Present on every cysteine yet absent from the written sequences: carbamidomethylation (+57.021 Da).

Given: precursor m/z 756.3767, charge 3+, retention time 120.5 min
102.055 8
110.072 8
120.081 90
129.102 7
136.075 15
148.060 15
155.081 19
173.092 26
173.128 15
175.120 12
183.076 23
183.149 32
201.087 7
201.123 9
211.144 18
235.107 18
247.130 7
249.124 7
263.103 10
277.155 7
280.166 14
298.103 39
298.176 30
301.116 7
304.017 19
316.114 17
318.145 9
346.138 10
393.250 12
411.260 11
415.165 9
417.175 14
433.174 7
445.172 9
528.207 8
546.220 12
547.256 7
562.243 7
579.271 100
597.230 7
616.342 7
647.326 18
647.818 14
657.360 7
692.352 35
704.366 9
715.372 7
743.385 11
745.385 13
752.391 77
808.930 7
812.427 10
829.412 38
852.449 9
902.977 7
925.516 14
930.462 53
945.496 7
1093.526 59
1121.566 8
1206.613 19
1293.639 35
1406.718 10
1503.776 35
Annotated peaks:
175.120 → y1 +R
579.271 → y4 +PFC
692.352 → y5 +L
829.412 → y6 +H
930.462 → y7 +T
1093.526 → y8 +Y
1206.613 → y9 +L
1293.639 → y10 +S
647.326 → y10 2+
1406.718 → y11 +L
1503.776 → y12 +P
752.391 → y12 2+
808.930 → y13 2+ +L
852.449 → y14 2+ +S
902.977 → y15 2+ +T
201.087 → b2 +EA
316.114 → b3 +D
562.243 → y4-NH3
743.385 → y12-H2O 2+
183.076 → b2-H2O
298.103 → b3-H2O
445.172 → b4-H2O
546.220 → b5-H2O
102.055 → a1
173.092 → a2
173.128 → int SL-CO
183.149 → int LP-CO
201.123 → int SL
211.144 → int LP
235.107 → int DF-CO
249.124 → int FT
263.103 → int DF
277.155 → int LY
280.166 → int SLP-H2O
298.176 → int SLP
411.260 → int SLPL
110.072 → immonium H
120.081 → immonium F
136.075 → immonium Y
Peptide: EADFTSLPLSLYTHLPFCR (confidence 0.99)
PTMs: only the fixed ones | Chemical formula: C104H155N25O30S | Precursor mass error: -0.4 ppm | Cleavages seen: 15 of 18 | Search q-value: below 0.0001 | Protein match: Coproporphyrinogen-III oxidase (hemN_1, A0AAI8QFA6) | Protein positions: 44-62 | Taxon: Helicobacter cinaedi | Neutral mass: 2266.108 Da | Order taken from the database: E1-A2, P16-C18

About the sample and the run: Sample organism: Helicobacter cinaedi CCUG 18818 = ATCC BAA-847. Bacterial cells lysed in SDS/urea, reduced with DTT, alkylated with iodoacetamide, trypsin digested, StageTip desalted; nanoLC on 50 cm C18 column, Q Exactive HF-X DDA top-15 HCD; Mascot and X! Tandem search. Recorded for this sample: strain: ATCC BAA-847. The digestion used trypsin.